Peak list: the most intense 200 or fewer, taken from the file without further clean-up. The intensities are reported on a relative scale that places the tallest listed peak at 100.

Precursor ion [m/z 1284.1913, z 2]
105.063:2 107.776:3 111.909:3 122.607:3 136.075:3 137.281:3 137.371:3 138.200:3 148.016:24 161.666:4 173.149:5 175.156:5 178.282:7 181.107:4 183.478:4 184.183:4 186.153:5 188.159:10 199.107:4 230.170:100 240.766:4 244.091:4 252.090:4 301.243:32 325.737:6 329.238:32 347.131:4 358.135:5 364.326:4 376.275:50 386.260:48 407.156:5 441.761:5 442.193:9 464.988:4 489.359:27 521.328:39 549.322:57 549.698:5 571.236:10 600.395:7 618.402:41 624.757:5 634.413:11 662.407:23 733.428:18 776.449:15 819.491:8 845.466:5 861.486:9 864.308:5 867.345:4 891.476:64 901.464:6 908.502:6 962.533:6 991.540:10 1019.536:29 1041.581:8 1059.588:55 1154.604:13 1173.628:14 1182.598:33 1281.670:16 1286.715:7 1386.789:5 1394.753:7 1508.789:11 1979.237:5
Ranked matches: {"(+229.16)-VGYINDQYVLNPTQDELK(+229.16)": "very high, 99%"}
Modifications: a TMT 6/10/11-plex tag on the N-terminus and a TMT 6/10/11-plex tag on K18 | Formula: C110[13C]8H185N25[15N]2O36 | Calculated mass: 2566.3685 Da | Cleavages seen: 17 of 17 | Observed mass: 2566.368 Da
Ion assignments:
- 136.075: immonium Y
- 199.107: internal-PT
- 230.170: intact tag
- 244.091: internal-DQ
- 301.243: a1
- 329.238: b1
- 358.135: internal-NDQ
- 376.275: y1
- 386.260: b2
- 407.156: internal-DQY
- 442.193: internal-PTQD
- 489.359: y2
- 521.328: a3
- 549.322: b3
- 571.236: internal-PTQDE
- 600.395: y3-H2O
- 618.402: y3
- 634.413: a4
- 662.407: b4
- 733.428: y4
- 776.449: b5
- 861.486: y5
- 891.476: b6
- 962.533: y6
- 991.540: a7
- 1019.536: b7
- 1041.581: y7-H2O
- 1059.588: y7
- 1154.604: a8
- 1173.628: y8
- 1182.598: b8
- 1281.670: b9
- 1286.715: y9
- 1394.753: b10
- 1508.789: b11

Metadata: The proteins had been digested by trypsin. Source instrument: Orbitrap Fusion Lumos.